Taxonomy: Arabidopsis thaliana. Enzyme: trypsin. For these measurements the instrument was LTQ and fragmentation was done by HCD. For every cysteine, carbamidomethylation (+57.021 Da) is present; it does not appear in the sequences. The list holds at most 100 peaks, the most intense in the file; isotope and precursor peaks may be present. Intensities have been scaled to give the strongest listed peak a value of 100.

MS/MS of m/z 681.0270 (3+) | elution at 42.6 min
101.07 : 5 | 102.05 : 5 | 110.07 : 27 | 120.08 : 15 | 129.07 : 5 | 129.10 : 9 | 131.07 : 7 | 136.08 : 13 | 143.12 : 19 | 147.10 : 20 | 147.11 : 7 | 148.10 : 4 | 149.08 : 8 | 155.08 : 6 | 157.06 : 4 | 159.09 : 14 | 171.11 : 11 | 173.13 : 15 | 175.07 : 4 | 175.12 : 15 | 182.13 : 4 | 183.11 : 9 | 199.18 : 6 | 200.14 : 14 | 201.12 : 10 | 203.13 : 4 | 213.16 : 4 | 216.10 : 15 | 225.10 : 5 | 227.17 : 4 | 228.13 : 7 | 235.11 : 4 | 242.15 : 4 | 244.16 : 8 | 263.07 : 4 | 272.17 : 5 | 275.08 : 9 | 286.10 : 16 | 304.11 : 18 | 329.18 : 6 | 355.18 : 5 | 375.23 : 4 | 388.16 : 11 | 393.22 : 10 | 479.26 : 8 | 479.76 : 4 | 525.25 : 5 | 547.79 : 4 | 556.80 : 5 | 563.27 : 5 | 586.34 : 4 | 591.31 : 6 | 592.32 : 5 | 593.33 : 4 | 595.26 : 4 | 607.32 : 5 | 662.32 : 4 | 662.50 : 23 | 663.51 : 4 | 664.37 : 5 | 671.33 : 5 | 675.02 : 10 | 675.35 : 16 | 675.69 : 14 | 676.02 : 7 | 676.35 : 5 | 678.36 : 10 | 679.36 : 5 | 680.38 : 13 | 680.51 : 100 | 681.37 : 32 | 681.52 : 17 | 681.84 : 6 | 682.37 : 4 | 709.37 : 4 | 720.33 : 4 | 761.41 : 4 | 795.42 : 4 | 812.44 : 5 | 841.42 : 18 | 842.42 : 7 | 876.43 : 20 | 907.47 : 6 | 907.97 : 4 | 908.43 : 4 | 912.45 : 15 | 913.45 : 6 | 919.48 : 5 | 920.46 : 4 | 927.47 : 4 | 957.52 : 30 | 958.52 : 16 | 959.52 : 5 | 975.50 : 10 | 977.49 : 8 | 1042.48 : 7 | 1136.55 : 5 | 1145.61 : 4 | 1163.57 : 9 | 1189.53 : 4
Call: QVSHNLLLSHAYAVDAFR 0.99
Precursor mass error: +2.5 ppm; Bonds covered: 10 of 17; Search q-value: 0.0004; Termini: one end was not made by the enzyme
Fragment matches: a1 at 101.07 | imm H at 110.07 | imm F at 120.08 | imm Y at 136.08 | y1 at 175.12 | a2 at 200.14 | b2 at 228.13 | y3 at 393.22 | y9++ at 525.25 | b10-NH3++ at 556.80 | y5 at 607.32 | b6-NH3 at 662.32 | p-H2O+++ at 675.02 | p-NH3+++ at 675.35 | p-NH3+++ isotope at 675.69 | p-NH3+++ 2nd isotope at 676.02 | p-NH3+++ 3rd isotope at 676.35 | y6 at 678.36 | y6 isotope at 679.36 | b13-NH3++ at 709.37 | y14++ at 795.42 | y7 at 841.42 | y7 isotope at 842.42 | y16++ at 907.47 | y16++ isotope at 907.97 | y8 at 912.45 | y8 isotope at 913.45 | y10 at 1136.55